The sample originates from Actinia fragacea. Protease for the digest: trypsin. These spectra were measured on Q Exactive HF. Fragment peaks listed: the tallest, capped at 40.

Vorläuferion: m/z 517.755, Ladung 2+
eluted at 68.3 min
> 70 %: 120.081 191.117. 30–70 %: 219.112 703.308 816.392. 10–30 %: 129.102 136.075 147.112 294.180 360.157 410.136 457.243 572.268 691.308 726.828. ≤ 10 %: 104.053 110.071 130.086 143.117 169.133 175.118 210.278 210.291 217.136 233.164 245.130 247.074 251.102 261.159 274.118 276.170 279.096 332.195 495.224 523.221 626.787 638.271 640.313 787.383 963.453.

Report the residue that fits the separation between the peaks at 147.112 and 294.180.
Gap: 147.068 | Match: phenylalanine (F) | Residue mass: 147.068

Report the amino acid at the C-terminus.
Lysine, symbol K.

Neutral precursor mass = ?
1033.495 Da, i.e. (m/z − 1.00728) × 2.

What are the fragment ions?
y1 +K: 147.11
y2 +F: 294.18
y3 +Y: 457.24
y4 +D: 572.27
y5 +M: 703.31
y6 +L: 816.39
y7 +F: 963.45
b2 +AF: 219.11
b3 +L: 332.20
y1-18: 129.10
y1-17: 130.09
y2-18: 276.17
a2: 191.12
internal LM-28: 217.14
internal FL-28: 233.16
internal LM: 245.13
internal MD: 247.07
internal DY-28: 251.10
internal FL: 261.16
internal DY: 279.10
internal LMD: 360.16
internal MDY: 410.14
internal LMDY: 523.22
imm M: 104.05
imm F: 120.08
imm Y: 136.08

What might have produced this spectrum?
AFLMDYFK (confidence 0.99)

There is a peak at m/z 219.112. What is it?
m/z 219.112 is b2: the first 2 residues (AF), charge 1+.

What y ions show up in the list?
y1, y2, y3, y4, y5, y6 and y7.